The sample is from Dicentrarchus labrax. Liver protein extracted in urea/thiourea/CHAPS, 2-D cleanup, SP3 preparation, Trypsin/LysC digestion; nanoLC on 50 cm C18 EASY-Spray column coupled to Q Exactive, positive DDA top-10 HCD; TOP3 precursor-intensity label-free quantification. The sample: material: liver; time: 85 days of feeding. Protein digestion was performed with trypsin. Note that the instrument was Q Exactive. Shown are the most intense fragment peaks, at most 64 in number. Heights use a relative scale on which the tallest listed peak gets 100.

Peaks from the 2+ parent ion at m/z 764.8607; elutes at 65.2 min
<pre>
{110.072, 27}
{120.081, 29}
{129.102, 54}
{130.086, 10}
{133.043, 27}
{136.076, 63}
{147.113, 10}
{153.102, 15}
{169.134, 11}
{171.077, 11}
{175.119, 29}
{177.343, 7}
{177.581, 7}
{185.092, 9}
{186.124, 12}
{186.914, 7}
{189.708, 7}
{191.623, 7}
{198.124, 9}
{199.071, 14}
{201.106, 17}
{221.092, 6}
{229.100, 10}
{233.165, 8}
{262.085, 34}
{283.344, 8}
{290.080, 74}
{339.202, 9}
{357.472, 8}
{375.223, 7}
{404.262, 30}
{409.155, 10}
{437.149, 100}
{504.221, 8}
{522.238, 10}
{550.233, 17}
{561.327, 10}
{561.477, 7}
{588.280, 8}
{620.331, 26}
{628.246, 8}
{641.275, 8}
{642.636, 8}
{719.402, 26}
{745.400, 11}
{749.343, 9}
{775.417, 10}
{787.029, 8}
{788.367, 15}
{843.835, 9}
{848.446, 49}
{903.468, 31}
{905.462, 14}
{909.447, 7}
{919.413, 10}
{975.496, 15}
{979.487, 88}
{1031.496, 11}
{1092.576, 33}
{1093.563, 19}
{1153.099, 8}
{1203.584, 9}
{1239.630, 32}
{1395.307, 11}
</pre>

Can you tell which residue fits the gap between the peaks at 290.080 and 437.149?
A residue mass of 147.068, that of phenylalanine (F), matches the observed gap of 147.069.

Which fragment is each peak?
437.149 -> b(3), 979.487 -> y(8), 290.080 -> b(2), 848.446 -> y(7), 262.085 -> a(2), 1092.576 -> y(9), 1239.630 -> y(10), 404.262 -> y(3), 175.119 -> y(1), 120.081 -> imm(F), 133.043 -> a(1), 620.331 -> y(5), 719.402 -> y(6), 550.233 -> b(4), 522.238 -> a(4), 409.155 -> a(3)

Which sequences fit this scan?
C(+57.02)EFIMEVTDKTR (prob. 99%)

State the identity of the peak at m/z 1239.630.
The ion y(10) accounts for m/z 1239.630: the last 10 residues (FIMEVTDKTR), charge 1+.